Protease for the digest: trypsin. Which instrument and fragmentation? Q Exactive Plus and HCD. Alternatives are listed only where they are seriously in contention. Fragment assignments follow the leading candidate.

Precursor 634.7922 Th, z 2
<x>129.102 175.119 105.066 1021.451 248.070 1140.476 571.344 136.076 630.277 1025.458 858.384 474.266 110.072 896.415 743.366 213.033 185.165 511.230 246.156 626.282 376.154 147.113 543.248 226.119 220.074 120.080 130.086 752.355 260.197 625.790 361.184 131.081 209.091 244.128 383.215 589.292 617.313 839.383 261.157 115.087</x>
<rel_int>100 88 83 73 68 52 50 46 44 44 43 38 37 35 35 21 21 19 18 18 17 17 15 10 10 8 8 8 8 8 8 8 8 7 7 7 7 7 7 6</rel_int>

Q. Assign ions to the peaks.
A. y1 (175.119); y3 (361.184); y4 (474.266); y5 (589.292); y6 (752.355); y7 (839.383); y8 (896.415); y9 (1025.458); y10 (1140.476); b2 (244.128); b2-H2O (226.119); precursor-H2O^2 (625.790); precursor-NH3^2 (626.282); imm. Y (136.076)

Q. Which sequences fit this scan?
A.
1) KDEGSYDLGER [99%]

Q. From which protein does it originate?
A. Syndecan-2 (SDC2, P34741), residues 174 to 184.

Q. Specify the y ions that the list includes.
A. y1, y3, y4, y5, y6, y7, y8, y9 and y10.

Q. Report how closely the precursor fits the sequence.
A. Theoretical m/z = 634.7913, thus error = +1.4 ppm.

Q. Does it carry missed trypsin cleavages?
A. 1, after K1.